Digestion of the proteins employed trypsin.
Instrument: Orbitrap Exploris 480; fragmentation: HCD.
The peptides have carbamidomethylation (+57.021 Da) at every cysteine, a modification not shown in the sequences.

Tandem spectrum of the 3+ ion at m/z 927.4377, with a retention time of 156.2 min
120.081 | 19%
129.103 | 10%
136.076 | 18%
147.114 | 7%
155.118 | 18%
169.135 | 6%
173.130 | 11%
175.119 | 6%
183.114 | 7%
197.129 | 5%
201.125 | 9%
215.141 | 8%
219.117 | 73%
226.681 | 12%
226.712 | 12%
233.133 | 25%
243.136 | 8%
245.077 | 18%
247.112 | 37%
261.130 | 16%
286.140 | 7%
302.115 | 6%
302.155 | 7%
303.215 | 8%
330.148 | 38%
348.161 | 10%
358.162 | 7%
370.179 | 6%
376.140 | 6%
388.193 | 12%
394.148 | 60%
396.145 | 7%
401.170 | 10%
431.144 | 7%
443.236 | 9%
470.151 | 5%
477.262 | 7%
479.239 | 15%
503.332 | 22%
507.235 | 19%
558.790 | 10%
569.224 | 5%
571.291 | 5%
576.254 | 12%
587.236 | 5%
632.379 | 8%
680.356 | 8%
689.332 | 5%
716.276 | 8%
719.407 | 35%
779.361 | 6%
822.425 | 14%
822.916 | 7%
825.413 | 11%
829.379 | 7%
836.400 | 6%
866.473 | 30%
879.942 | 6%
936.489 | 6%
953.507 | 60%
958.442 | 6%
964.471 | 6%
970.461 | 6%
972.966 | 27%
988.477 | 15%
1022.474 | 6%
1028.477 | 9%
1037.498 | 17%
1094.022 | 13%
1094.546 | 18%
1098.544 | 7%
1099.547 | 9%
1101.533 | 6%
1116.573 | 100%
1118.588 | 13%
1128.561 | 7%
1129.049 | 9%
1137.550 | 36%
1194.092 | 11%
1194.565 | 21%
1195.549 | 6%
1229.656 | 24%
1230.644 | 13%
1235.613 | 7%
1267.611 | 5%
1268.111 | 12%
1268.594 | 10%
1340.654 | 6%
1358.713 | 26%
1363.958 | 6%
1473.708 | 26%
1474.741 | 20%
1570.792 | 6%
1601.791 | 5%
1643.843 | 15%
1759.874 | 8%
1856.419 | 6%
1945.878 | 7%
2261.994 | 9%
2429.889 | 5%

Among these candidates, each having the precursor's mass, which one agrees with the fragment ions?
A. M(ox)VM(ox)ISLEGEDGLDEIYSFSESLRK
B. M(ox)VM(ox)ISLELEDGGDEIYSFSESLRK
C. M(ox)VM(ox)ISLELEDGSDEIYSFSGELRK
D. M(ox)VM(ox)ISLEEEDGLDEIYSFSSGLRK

It's A: M(ox)VM(ox)ISLEGEDGLDEIYSFSESLRK. How many b and y ions match? 26 for A, 23 for B, 12 for C and 12 for D.

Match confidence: firm
Annotation: 120.081 imm F, 129.103 y1-H2O, 136.076 imm Y, 147.114 y1, 173.130 internal IS-CO, 183.114 b2-CH4SO, 201.125 internal IS, 215.141 internal LE-CO, 219.117 a2, 233.133 internal M(ox)I-CO, 243.136 internal LE, 245.077 internal ED, 247.112 b2, 261.130 internal M(ox)I, 286.140 internal DGL, 303.215 y2, 330.148 b3-CH4SO, 348.161 internal M(ox)IS, 358.162 internal LDE, 376.140 b3-H2O, 394.148 b3, 401.170 internal DGLD, 431.144 internal EGED, 443.236 b4-CH4SO, 477.262 y8^2, 479.239 a4, 503.332 y4, 507.235 b4, 558.790 y9^2, 576.254 b5-H2O, 632.379 y5, 689.332 b6-H2O, 719.407 y6, 822.425 y14^2, 836.400 b7, 866.473 y7, 879.942 y15^2, 936.489 y8-NH3, 953.507 y8, 964.471 y17-NH3^2, 972.966 y17^2, 1022.474 b9, 1028.477 y18-H2O^2, 1037.498 y18^2, 1094.022 y19^2, 1098.544 y9-H2O, 1099.547 y9-NH3, 1116.573 y9, 1128.561 y20-H2O^2, 1129.049 y20-NH3^2, 1137.550 y20^2, 1194.092 y21^2, 1229.656 y10, 1235.613 y22-CH4SO^2, 1267.611 y22^2, 1268.111 y22^2+i, 1358.713 y11, 1473.708 y12, 1643.843 y14